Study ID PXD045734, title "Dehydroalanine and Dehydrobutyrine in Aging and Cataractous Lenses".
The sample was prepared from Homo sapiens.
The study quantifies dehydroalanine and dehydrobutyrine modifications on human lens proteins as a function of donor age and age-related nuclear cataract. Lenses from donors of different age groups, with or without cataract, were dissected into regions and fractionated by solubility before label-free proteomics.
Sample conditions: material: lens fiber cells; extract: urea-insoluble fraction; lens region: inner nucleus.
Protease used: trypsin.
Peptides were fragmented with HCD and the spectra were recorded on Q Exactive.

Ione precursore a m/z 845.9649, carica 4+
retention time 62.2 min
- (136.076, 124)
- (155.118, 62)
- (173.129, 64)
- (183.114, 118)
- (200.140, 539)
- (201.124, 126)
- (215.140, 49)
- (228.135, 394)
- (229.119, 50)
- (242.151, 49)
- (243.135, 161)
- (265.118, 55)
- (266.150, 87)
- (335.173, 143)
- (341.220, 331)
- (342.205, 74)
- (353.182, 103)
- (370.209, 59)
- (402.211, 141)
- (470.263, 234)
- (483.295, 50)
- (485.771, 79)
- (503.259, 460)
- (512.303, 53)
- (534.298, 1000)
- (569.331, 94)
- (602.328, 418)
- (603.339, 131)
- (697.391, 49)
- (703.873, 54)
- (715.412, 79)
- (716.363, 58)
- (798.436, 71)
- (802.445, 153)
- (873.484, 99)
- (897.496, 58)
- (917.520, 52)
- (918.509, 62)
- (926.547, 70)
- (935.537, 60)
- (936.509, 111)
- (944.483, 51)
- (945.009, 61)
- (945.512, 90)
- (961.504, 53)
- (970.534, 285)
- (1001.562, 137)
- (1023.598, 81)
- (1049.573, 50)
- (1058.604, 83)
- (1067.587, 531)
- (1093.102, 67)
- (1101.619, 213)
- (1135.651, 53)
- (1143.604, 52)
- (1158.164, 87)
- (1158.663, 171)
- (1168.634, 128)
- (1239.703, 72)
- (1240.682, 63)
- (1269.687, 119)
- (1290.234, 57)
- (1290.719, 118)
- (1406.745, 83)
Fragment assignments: 200.140 a2; 228.135 b2; 341.220 b3; 470.263 b4; 1101.619 y20-H2O++; 136.076 Y immonium; 353.182 int. PPAS; 569.331 b5; 266.150 int. PPA; 342.205 int. LEV; 798.436 b7; 370.209 int. LQQ; 961.504 b8; 1143.604 b10-H2O; 944.483 b8-NH3; 483.295 int. ILQQ; 697.391 b6
Putative peptide: NLLEVQTYISILQQIIH(+57.02)TTPPASIVTSGMR
ID confidence: very low
Could also be: NLLEVQTYISILQQIIHTTPPASIVTSGM(+57.02)R [very low]
These differ only in where the modification sits.
Neutral mass: 3379.830 Da